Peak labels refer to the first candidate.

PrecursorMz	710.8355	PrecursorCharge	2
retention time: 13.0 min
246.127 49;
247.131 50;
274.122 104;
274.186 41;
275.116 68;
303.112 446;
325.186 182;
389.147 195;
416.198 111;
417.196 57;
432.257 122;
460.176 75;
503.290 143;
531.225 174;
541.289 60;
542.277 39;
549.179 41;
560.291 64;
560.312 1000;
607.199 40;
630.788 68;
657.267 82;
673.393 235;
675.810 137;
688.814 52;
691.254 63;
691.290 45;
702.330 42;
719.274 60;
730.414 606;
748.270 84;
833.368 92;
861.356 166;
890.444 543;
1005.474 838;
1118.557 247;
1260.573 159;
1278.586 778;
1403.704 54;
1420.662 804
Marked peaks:
| m/z | ion |
|---|---|
| 274.19 | y2 |
| 432.26 | y4 |
| 503.29 | y5 |
| 560.31 | y6 |
| 673.39 | y7 |
| 730.41 | y8 |
| 890.44 | y9 |
| 1005.47 | y10 |
| 1118.56 | y11 |
| 1278.59 | y12 |
| 303.11 | b3 |
| 416.20 | b4 |
| 531.23 | b5 |
| 691.25 | b6 |
| 748.27 | b7 |
| 861.36 | b8 |
| 1260.57 | y12-H2O |
| 630.79 | y12-H2O++ |
| 275.12 | a3 |
| 702.33 | parent-NH3++ |
| 1420.66 | parent |
| 246.13 | internal C[Carbamidomethyl]I-CO |
| 274.12 | internal C[Carbamidomethyl]I |
| 389.15 | internal C[Carbamidomethyl]ID |
| 549.18 | internal C[Carbamidomethyl]IDC[Carbamidomethyl] |
Best match: AAC[Carbamidomethyl]IDC[Carbamidomethyl]GIGAGTVR (99%)
Modifications: carbamidomethylation on C3 and carbamidomethylation on C6
Precursor error: -2.4 ppm
Backbone bonds with an ion: 10 of 13
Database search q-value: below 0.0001
Species: Akkermansia muciniphila

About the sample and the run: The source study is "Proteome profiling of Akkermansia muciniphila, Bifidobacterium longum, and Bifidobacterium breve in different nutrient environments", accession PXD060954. The sample was obtained from Akkermansia muciniphila ATCC BAA-835. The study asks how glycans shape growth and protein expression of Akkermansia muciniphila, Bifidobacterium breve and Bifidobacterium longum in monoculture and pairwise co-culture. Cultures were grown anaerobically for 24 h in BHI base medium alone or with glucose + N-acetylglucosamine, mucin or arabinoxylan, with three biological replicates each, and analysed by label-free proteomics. Sample details: strain: ATCC BAA-835; treatment: monoculture; medium: BHI base medium; material: cell pellet; time: 24 h. Peptides were generated by digestion with trypsin. Instrument = timsTOF Pro.